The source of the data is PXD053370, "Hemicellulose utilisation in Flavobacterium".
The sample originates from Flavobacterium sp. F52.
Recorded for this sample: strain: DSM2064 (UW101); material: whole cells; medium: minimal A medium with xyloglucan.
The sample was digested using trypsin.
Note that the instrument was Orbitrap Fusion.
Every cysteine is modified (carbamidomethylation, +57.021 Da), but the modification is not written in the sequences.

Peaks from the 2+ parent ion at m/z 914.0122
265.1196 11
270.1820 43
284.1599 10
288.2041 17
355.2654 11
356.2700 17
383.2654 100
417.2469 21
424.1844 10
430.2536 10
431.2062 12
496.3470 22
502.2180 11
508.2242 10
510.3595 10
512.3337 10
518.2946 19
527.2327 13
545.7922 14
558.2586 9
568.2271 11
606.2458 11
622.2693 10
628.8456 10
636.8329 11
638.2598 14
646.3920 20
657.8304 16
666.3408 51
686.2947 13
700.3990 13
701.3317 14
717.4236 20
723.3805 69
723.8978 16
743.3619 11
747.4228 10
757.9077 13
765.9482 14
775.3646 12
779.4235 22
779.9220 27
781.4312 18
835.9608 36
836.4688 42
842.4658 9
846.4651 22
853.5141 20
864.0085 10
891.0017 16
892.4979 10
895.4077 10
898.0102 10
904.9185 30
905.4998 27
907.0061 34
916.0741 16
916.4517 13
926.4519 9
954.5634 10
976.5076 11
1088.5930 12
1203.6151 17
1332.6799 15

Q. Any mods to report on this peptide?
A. No modification to report.

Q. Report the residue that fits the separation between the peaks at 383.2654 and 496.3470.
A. For a gap of 113.0816, the match is leucine or isoleucine (L/I), with residue mass 113.0841.

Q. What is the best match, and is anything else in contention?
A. GVLIIQDLEEAKTELR 99%

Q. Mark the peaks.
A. b(3) (270.18) | y(2) (288.20) | b(4) (383.27) | y(3) (417.25) | b(5) (496.35) | y(4) (518.29) | y(5) (646.39) | y(11)-NH3(2+) (657.83) | y(11)(2+) (666.34) | y(6)-NH3 (700.40) | y(6) (717.42) | y(13)(2+) (779.42) | y(13)(2+) iso1 (779.92) | y(14)(2+) (835.96) | y(14)(2+) iso1 (836.47) | y(7) (846.47) | precursor-NH3(2+) (905.50) | y(9) (1088.59) | y(10) (1203.62)

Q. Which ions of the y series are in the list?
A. y2, y3, y4, y5, y6, y7, y9, y10, y11, y13 and y14.

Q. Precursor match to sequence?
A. Compared with the calculated m/z (914.0147), the error amounts to -2.8 ppm.

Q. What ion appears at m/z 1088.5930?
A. The peak at m/z 1088.5930 is the ion y(9), which here means the last 9 residues (LEEAKTELR), charge 1+.